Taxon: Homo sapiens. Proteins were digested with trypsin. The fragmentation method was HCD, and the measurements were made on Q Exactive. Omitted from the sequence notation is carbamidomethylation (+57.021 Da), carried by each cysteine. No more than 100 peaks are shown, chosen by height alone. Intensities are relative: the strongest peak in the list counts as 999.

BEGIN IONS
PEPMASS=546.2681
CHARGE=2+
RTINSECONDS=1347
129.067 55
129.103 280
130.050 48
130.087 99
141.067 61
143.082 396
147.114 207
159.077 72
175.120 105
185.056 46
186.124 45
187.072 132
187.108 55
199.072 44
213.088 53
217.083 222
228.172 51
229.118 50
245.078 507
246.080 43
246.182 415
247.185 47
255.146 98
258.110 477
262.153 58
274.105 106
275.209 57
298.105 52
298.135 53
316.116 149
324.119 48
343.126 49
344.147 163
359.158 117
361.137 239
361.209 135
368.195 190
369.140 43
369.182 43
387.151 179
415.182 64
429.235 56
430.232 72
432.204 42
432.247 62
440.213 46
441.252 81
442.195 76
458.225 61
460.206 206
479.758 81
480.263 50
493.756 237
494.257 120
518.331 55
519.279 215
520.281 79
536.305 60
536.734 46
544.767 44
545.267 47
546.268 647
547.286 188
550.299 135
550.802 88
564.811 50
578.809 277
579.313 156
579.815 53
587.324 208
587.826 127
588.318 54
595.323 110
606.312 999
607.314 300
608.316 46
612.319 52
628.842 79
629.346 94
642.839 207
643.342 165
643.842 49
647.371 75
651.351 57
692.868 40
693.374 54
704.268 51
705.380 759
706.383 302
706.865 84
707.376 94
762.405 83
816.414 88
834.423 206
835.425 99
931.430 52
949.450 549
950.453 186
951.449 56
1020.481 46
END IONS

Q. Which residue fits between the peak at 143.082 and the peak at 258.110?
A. It works out to 115.028, which fits asparagine (N) with deamidation (residue mass 115.027).

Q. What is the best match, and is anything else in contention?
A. AAN(deam)EVSSADVK
Posterior probability: 0.99

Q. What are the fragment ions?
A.
129.10  y1-18
130.09  y1-17
141.07  SA-18 internal
143.08  b2
147.11  y1
159.08  SA internal
187.07  AN(deam) internal
187.11  VS internal
217.08  N(deam)E-28 internal
228.17  y2-18
229.12  EV internal
245.08  N(deam)E internal
246.08  N(deam)E internal isotope
246.18  y2
247.19  y2 isotope
258.11  b3
274.11  SAD internal
298.11  AN(deam)E-18 internal
316.12  AN(deam)E internal
344.15  N(deam)EV internal
359.16  a4
361.14  SSAD internal
361.21  y3
369.14  b4-18
387.15  b4
415.18  AN(deam)EV internal
432.25  y4
519.28  y5
520.28  y5 isotope
546.27  parent^2
606.31  y6
607.31  y6 isotope
608.32  y6 2nd isotope
705.38  y7
706.38  y7 isotope
816.41  y8-18
834.42  y8
835.43  y8 isotope
949.45  y9
950.45  y9 isotope
951.45  y9 2nd isotope
1020.48  y10

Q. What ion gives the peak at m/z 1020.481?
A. What appears at m/z 1020.481 is y10, namely the last 10 residues (ANEVSSADVK), charge 1+.

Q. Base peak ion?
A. m/z 606.312 corresponds to y6, i.e. the last 6 residues (SSADVK), charge 1+.

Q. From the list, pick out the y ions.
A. y1, y2, y3, y4, y5, y6, y7, y8, y9 and y10.